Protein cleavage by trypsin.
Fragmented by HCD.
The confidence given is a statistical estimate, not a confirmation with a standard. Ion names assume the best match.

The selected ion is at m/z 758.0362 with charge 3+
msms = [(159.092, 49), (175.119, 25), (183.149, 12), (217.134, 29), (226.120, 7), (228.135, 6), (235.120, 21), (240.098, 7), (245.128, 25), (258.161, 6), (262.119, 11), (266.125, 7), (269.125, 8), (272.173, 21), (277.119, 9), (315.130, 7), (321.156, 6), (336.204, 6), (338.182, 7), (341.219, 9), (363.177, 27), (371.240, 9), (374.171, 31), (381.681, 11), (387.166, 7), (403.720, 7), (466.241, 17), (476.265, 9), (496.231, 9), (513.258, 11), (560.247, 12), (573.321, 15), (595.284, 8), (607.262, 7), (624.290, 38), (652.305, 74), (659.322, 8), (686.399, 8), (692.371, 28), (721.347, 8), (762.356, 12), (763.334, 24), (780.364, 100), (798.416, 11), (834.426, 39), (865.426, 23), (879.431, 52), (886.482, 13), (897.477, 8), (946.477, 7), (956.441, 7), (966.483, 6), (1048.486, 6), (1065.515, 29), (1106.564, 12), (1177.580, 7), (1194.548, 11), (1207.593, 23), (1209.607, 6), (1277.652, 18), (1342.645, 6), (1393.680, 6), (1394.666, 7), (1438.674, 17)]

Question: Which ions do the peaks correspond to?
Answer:
mz,ion
159.092,Imm-W
175.119,y1
217.134,int PF-CO
226.120,int QP
228.135,int VQ
235.120,int PH
245.128,int PF
262.119,b2
266.125,int HQ
277.119,int FE
315.130,int QGE
321.156,y2-NH3
338.182,y2
363.177,int PHQ
374.171,int PFE
381.681,y6-H2O(2+)
466.241,y3
476.265,int HQPI
496.231,b4
560.247,int PFEW
595.284,y4
607.262,b5-NH3
624.290,b5
652.305,y5
659.322,int PFEWV
721.347,b6
762.356,y6-H2O
763.334,y6-NH3
780.364,y6
834.426,b7
879.431,y7
1048.486,y8-NH3
1065.515,y8
1194.548,y9
1207.593,b10
1393.680,b11
1438.674,y11

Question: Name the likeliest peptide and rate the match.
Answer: FNPHQPIPFEWVQGEQYR
Posterior probability: 99%

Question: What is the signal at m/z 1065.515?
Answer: The peak at m/z 1065.515 is the ion y8, which here means the last 8 residues (WVQGEQYR), charge 1+.

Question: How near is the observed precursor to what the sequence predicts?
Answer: Calculation gives m/z 758.0360, hence an error of +0.3 ppm.